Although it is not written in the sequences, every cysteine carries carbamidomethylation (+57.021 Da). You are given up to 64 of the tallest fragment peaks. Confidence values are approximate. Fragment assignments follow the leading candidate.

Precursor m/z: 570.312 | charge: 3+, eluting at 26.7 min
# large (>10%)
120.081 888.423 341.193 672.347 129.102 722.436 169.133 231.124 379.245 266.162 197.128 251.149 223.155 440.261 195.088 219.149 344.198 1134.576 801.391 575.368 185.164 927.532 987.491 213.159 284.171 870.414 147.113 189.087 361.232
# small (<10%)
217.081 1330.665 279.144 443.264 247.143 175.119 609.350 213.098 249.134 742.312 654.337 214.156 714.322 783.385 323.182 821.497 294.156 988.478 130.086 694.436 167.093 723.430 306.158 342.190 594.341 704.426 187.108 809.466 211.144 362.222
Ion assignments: 147.11 = y1 +K | 284.17 = y2 +H | 341.19 = y3 +G | 440.26 = y4 +V | 672.35 = y6 +TM | 801.39 = y7 +E | 888.42 = y8 +S | 987.49 = y9 +V | 1330.67 = y12 +PVF | 266.16 = b2 +KH | 379.25 = b3 +I | 575.37 = b5 +PV | 722.44 = b6 +F | 821.50 = b7 +V | 129.10 = y1-H2O | 130.09 = y1-NH3 | 323.18 = y3-H2O | 654.34 = y6-H2O | 783.39 = y7-H2O | 870.41 = y8-H2O | 249.13 = b2-NH3 | 361.23 = b3-H2O | 362.22 = b3-NH3 | 704.43 = b6-H2O | 694.44 = a6 | 167.09 = int. GH-CO | 169.13 = int. PV-CO | 187.11 = int. VS | 189.09 = int. SE-CO | 195.09 = int. GH | 197.13 = int. PV | 211.14 = int. IP | 217.08 = int. SE | 219.15 = int. VF-CO | 223.16 = int. HI-CO | 247.14 = int. VF | 251.15 = int. HI | 294.16 = int. VGH | 344.20 = int. PVF | 443.26 = int. PVFV | 120.08 = F immonium
Putative peptide: KHIPVFVSETMVGHK (almost certain, 99%)
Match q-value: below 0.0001
Protein: 30S ribosomal protein S19 (rpsS, A0ACD4B4A0)
Position in protein: 56-70
Stretches of unproven order: K1-H2, P4-V5, T10-M11

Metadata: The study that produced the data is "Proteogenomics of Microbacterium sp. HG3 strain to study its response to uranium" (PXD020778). The sample under study is from Microbacterium sp. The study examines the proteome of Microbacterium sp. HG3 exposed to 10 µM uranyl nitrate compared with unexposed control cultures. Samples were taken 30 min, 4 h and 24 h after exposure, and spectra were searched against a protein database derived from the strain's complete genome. Sample conditions: strain: HG3. Peptides were generated by digestion with trypsin. Spectrometer: Q Exactive HF.